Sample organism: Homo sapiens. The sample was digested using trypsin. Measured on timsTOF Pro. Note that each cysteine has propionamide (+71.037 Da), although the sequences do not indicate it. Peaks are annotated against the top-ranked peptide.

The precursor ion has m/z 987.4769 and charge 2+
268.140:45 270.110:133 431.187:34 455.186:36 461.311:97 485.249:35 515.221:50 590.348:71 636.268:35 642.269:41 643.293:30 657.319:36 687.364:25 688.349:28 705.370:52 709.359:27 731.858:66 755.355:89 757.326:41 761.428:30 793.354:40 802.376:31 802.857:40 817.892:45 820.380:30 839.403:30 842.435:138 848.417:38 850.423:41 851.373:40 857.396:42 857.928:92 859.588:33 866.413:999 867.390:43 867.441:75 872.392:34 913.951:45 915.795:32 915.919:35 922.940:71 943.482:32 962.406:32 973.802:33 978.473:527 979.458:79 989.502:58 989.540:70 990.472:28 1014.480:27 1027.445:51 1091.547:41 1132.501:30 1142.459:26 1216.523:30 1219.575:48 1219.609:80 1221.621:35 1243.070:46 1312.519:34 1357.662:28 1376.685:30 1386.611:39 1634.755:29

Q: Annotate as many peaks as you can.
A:
270.110 → internal PGD
461.311 → y4
515.221 → internal EFTH
590.348 → y5
687.364 → y6-H2O
688.349 → y12 2+
705.370 → y6
731.858 → y13 2+
755.355 → b8
757.326 → b14 2+
817.892 → y15 2+
842.435 → y7
857.396 → y16-H2O 2+
866.413 → y16 2+
913.951 → y17-H2O 2+
922.940 → y17 2+
943.482 → y8
978.473 → precursor-H2O 2+
1132.501 → b11
1219.609 → y10
1357.662 → y12-H2O
1634.755 → y15

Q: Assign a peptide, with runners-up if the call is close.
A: ELPGDSGVEFTHDESVKK
Estimated confidence: 0.99
Next best: none close

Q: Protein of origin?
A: F-box only protein 2 (FBXO2, Q9UK22), residues 150 to 167.